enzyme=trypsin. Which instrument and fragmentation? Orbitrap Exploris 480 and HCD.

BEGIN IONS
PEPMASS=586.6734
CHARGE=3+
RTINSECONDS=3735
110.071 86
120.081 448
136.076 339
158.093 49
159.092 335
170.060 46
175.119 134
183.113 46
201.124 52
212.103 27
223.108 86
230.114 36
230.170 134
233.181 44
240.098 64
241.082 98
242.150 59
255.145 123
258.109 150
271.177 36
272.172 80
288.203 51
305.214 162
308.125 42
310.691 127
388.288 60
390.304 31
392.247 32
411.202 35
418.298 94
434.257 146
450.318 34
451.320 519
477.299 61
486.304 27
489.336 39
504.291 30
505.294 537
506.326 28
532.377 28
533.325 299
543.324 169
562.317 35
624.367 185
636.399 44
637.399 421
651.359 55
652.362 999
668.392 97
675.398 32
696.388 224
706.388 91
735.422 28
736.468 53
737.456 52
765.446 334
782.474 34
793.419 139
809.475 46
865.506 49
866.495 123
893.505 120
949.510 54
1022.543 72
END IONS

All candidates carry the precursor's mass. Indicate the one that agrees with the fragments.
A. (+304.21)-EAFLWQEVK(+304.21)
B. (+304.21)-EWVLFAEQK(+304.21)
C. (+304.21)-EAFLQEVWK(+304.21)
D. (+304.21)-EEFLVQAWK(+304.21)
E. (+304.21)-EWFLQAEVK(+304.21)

Choose C, (+304.21)-EAFLQEVWK(+304.21).

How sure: confident
Annotation: {"120.081": "F immonium", "159.092": "W immonium", "230.114": "int. QE-CO", "240.098": "int. QE-H2O", "242.150": "int. LQ", "258.109": "int. QE", "305.214": "tag ion", "310.691": "y2-NH3²⁺", "434.257": "b1", "451.320": "y1", "477.299": "a2", "505.294": "b2", "624.367": "a3", "637.399": "y2", "652.362": "b3", "736.468": "y3", "737.456": "a4", "765.446": "b4", "865.506": "y4", "893.505": "b5", "1022.543": "b6"}